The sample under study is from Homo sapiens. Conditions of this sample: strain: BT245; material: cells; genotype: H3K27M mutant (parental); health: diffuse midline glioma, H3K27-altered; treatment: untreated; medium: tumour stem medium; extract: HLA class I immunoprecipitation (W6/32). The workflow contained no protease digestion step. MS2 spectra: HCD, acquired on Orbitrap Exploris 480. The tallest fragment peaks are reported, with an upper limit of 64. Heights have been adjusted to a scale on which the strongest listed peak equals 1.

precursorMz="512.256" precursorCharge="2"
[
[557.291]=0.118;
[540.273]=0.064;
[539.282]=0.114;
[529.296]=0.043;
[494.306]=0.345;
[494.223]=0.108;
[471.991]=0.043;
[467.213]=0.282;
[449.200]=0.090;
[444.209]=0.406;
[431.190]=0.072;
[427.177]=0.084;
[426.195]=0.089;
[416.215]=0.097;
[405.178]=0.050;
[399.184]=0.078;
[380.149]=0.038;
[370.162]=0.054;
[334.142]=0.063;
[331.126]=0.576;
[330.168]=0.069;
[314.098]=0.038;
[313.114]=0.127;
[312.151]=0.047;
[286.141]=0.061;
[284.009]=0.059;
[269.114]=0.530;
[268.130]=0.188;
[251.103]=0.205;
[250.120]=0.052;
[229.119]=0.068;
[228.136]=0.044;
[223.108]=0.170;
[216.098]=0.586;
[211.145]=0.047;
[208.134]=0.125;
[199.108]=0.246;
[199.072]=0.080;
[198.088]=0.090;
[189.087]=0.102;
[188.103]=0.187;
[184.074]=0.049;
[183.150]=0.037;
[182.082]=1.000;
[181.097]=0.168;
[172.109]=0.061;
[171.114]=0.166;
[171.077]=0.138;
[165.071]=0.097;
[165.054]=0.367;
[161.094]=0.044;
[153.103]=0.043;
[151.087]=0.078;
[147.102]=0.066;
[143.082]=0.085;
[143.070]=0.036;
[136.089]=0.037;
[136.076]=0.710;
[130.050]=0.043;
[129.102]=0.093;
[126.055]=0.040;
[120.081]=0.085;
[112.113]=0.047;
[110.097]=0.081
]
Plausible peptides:
1) NTDLLPTSY, 0.99
Mods: none | Elemental formula: C45H70N10O17 | Calculated mass: 1022.4920 Da | Explained intensity: 72% | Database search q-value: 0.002 | Species: Homo sapiens | Neutral mass: 1022.497 Da | Residues whose order the peaks leave open: N1-T2
Fragment ions:
182.082	y1
269.114	y2
370.162	y3
467.213	y4
216.098	b2
331.126	b3
444.209	b4
557.291	b5
251.103	y2-H2O
449.200	y4-H2O
198.088	b2-H2O
199.072	b2-NH3
313.114	b3-H2O
314.098	b3-NH3
426.195	b4-H2O
539.282	b5-H2O
540.273	b5-NH3
188.103	a2
416.215	a4
529.296	a5
161.094	internal TS-CO
171.077	internal TS-H2O
171.114	internal PT-CO
181.097	internal PT-H2O
183.150	internal LP-CO
189.087	internal TS
199.108	internal PT
211.145	internal LP
229.119	internal DL
268.130	internal PTS-H2O
286.141	internal PTS
330.168	internal TDL
136.076	imm(Y)